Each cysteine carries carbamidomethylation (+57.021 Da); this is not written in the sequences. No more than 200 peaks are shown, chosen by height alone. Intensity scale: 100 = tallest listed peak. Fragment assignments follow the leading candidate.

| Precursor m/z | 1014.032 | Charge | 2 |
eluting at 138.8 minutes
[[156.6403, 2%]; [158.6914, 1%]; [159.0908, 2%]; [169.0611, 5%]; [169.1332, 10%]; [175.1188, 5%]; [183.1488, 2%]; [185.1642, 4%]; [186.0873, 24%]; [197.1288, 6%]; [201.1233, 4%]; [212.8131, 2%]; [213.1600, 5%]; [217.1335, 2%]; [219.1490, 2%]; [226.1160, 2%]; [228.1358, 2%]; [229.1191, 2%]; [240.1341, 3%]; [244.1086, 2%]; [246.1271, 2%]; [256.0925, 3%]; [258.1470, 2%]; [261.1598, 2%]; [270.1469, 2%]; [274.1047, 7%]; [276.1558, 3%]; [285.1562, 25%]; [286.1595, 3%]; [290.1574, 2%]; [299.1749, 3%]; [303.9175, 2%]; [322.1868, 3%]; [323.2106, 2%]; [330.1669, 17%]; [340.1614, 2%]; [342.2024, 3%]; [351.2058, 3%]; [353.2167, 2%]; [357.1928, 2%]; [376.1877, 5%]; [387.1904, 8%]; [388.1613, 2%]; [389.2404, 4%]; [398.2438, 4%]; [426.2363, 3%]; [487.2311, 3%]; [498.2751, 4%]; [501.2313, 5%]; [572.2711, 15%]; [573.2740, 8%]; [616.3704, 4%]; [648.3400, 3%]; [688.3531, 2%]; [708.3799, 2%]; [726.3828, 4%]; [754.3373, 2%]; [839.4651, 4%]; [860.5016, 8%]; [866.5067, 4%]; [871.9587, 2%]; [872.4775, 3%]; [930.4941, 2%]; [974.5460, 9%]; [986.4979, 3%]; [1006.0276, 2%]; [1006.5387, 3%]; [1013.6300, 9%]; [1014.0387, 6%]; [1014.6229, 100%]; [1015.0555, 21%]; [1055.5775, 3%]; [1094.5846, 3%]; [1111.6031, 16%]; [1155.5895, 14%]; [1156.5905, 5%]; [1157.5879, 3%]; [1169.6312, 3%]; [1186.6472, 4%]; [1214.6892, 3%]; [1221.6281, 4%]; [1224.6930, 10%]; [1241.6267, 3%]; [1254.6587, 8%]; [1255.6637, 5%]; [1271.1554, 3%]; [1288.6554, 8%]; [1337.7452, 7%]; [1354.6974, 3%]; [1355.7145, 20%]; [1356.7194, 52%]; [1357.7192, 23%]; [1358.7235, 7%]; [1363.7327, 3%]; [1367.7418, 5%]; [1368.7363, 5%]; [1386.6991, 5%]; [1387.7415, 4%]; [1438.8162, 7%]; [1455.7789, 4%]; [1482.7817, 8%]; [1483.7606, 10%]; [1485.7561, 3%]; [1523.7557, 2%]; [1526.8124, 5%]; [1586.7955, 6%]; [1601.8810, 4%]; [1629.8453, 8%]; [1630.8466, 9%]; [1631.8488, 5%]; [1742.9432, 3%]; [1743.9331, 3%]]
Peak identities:
y2 276.1558
y3 389.2404
y5 616.3704
y7 866.5067
y8^2+ 498.2751
y9 1155.5895
y10 1254.6587
y11 1367.7418
y12 1482.7817
y13 1629.8453
y14 1742.9432
y14^2+ 871.9587
b2 186.0873
b3 285.1562
b4 398.2438
b8 872.4775
y2-H2O 258.1470
b2-NH3 169.0611
parent^2+ 1014.0387
internal-LFD 376.1877
b3 M+1 286.1595
y9 M+1 1156.5905
y9 M+2 1157.5879
y10 M+1 1255.6637
y11 M+1 1368.7363
y13 M+1 1630.8466
y13 M+2 1631.8488
y14 M+1 1743.9331
Candidates: {"GQVLFDLVCEHLNLLEK": "99%"}
Explained intensity: 24%; Bond coverage: 12 of 16; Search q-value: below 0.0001; Source protein: Band 4.1-like protein 1 (EPB41L1, Q9H4G0); Location: 119-135; Organism: Homo sapiens; Precursor neutral mass: 2026.049 Da

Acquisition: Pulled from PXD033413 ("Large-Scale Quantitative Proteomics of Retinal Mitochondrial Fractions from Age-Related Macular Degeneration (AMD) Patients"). Biological source: Homo sapiens. Proteins were cut into peptides with trypsin. Note that the instrument was Orbitrap Fusion Lumos.